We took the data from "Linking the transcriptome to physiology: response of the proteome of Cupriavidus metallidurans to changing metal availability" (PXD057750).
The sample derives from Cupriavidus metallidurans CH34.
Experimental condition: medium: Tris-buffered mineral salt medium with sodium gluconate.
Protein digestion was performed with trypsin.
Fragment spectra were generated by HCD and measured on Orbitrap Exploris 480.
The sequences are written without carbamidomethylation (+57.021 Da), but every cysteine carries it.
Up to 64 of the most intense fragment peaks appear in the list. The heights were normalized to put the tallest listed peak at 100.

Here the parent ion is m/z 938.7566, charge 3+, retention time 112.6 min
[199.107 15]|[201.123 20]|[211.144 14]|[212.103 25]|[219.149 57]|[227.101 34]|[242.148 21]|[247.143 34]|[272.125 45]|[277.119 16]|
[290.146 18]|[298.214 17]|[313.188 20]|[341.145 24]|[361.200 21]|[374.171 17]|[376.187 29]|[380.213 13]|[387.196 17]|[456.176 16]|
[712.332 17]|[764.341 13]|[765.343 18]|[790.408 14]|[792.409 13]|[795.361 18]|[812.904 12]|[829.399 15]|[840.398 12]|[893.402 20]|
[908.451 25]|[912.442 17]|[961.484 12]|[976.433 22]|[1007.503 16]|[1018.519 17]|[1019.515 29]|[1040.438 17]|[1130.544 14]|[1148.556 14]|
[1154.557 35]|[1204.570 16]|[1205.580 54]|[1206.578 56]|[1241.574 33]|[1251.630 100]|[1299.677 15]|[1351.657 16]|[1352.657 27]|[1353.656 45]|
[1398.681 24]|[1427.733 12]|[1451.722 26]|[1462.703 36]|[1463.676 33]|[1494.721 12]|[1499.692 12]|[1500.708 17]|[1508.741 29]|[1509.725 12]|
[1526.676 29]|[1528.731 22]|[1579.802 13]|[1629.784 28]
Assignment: GVDIQAESNTAMAPEFLM(ox)QQM(ox)EWR
How sure: 90%
Lower-ranked matches: none close
Modifications: oxidation on M18 and oxidation on M21
Molecular formula: C119H184N32O41S3
Bonds covered: 6 of 23
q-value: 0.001
Species: Cupriavidus metallidurans
Precursor neutral mass: 2813.248 Da
Order not fixed by the main ion series: G1-D3, I4-A13, P14-L17, Q20-E22, W23-R24
Assigned peaks: 272.125 (b3) | 1526.676 (y11) | 976.433 (y7-64) | 361.200 (y2) | 893.402 (y6) | 765.343 (y5) | 374.171 (y5-18^2+) | 1040.438 (y7) | 829.399 (y6-64)